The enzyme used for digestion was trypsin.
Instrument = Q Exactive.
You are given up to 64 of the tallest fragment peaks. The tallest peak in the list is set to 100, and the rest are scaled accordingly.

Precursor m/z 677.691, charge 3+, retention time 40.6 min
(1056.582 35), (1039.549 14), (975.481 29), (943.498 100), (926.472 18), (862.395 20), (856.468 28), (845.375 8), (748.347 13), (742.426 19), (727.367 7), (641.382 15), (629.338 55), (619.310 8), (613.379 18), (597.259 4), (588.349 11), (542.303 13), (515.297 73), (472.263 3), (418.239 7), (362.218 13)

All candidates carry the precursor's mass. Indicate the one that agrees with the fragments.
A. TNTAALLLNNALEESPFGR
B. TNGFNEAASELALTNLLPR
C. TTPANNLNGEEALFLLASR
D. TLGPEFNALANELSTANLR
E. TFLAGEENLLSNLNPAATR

Candidate E. Matching the b and y ions to the spectrum gives 0 for A, 0 for B, 0 for C, 1 for D and 11 for E.

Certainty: high, 99%
Matched peaks: 418.239 [y4] | 515.297 [y5] | 619.310 [b6] | 629.338 [y6] | 742.426 [y7] | 748.347 [b7] | 845.375 [b8-NH3] | 856.468 [y8] | 862.395 [b8] | 926.472 [y9-NH3] | 943.498 [y9] | 975.481 [b9] | 1039.549 [y10-NH3] | 1056.582 [y10]